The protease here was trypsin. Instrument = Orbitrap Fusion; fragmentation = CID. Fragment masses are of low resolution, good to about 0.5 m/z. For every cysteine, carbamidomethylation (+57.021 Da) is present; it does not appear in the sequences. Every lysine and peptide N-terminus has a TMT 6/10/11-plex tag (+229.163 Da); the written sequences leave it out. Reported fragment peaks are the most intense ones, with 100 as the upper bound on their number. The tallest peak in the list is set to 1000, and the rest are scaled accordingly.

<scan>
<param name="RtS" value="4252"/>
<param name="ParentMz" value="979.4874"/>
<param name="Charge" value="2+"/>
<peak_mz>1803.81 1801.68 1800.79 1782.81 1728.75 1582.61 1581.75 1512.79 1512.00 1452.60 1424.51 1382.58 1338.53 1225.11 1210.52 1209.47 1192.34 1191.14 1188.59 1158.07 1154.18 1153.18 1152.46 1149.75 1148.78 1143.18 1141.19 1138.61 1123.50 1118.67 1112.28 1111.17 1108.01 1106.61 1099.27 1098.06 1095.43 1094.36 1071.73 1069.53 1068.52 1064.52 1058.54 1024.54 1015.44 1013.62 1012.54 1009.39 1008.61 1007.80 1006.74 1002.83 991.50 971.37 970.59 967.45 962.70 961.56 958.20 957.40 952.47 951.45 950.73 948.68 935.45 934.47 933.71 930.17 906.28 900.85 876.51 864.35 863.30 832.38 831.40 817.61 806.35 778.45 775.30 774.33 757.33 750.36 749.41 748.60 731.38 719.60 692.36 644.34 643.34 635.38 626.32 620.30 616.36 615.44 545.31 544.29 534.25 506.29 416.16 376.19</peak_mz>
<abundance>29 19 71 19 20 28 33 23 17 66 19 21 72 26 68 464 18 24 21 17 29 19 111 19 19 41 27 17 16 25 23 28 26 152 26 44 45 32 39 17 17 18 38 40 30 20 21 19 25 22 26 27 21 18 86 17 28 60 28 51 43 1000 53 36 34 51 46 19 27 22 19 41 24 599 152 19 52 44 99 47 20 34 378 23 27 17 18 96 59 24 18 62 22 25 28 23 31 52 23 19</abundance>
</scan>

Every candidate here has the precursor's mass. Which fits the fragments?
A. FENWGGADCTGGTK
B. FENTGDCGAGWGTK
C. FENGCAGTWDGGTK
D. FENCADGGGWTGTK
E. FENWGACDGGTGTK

Final answer: E, FENWGACDGGTGTK. Matches among the b and y ions: 17 for A, 10 for B, 9 for C, 12 for D and 20 for E.

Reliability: good
Interpreted peaks: 376.19 -> y1, 534.25 -> y3, 635.38 -> y4, 692.36 -> y5, 749.41 -> y6, 864.35 -> y7, 1024.54 -> y8, 1095.43 -> y9, 1152.46 -> y10, 1338.53 -> y11, 1452.60 -> y12, 1581.75 -> y13, 506.29 -> b2, 620.30 -> b3, 806.35 -> b4, 863.30 -> b5, 934.47 -> b6, 1094.36 -> b7, 1209.47 -> b8, 1582.61 -> b13, 731.38 -> y6-H2O, 778.45 -> a4, 970.59 -> precursor-H2O++, 750.36 -> y6 13C, 935.45 -> b6 13C, 1210.52 -> b8 13C